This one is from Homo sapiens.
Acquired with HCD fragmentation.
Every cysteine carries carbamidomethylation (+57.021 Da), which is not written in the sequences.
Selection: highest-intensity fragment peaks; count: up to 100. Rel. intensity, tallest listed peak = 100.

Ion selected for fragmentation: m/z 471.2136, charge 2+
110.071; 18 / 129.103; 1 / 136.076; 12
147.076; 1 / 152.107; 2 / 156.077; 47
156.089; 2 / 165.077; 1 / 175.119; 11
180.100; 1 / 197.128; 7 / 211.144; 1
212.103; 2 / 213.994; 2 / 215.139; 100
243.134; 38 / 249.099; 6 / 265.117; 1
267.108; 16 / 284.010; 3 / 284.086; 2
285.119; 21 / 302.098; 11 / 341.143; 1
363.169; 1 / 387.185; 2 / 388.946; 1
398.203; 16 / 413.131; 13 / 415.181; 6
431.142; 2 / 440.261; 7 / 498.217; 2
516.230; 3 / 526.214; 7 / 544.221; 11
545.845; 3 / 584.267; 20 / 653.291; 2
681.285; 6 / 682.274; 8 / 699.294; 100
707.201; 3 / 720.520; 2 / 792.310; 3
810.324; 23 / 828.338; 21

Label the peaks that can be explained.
{"y1": 156.08, "y2": 285.12, "y3": 398.20, "y5": 584.27, "y6": 699.29, "y7": 828.34, "b2": 243.13, "b4": 415.18, "b5": 544.22, "y2-H2O": 267.11, "y6-H2O": 681.29, "y6-H2O^2+": 341.14, "y7-H2O": 810.32, "b5-H2O": 526.21, "a2": 215.14, "a4": 387.19, "a5": 516.23, "int EN[+0.9840]G-H2O": 284.09, "int EN[+0.9840]G": 302.10, "int EN[+0.9840]GE": 431.14, "immonium H": 110.07}

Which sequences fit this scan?
LEN[+0.9840]GELEH (very strong)

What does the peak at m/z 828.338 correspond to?
m/z 828.338 represents y7, namely the last 7 residues (ENGELEH), charge 1+.